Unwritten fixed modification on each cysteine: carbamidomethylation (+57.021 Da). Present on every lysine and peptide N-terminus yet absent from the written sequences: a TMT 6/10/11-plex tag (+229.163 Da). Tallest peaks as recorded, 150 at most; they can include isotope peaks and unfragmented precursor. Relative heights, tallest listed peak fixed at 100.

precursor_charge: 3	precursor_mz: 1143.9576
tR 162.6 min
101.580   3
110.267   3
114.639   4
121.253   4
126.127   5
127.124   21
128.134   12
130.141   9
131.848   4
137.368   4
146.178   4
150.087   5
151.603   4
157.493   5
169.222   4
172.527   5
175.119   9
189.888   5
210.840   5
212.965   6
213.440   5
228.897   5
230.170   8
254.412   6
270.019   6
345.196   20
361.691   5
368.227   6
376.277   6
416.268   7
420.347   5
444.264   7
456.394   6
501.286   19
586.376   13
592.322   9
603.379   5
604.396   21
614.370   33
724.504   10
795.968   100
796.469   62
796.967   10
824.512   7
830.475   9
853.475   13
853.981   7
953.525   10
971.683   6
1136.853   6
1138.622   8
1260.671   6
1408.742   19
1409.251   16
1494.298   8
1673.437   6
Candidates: {"DVGLPLCQALVEAEN[Deamidated]GNPDRVVELLLPIR": "fairly high, 90%"}
Modified residues: deamidation on N15
Formula: C148[13C]4H254N39[15N]O47S
Monoisotopic mass: 3428.8540 Da
Error: -0.9 ppm
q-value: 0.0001
Taxon: Felis catus
Precursor neutral mass: 3428.851 Da
Peak labels:
ion	m/z
reporter ion	126.127
reporter ion	127.124
reporter ion	128.134
reporter ion	130.141
y(1)	175.119
tag ion	230.170
b(1)	345.196
y(3)-17	368.227
a(2)	416.268
b(2)	444.264
b(3)	501.286
a(4)	586.376
y(10)^2+	604.396
b(4)	614.370
y(6)	724.504
y(14)^2+	795.968
y(14)^2+ M+1	796.469
y(14)^2+ M+2	796.967
b(6)	824.512
y(15)^2+	853.475
y(15)^2+ M+1	853.981
y(17)^2+	953.525
y(25)^2+	1408.742
y(25)^2+ M+1	1409.251

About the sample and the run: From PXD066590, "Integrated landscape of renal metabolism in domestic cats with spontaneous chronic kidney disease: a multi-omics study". The sample was taken from Felis catus. Digestion of the proteins employed trypsin. Spectra were acquired on Orbitrap Fusion Lumos.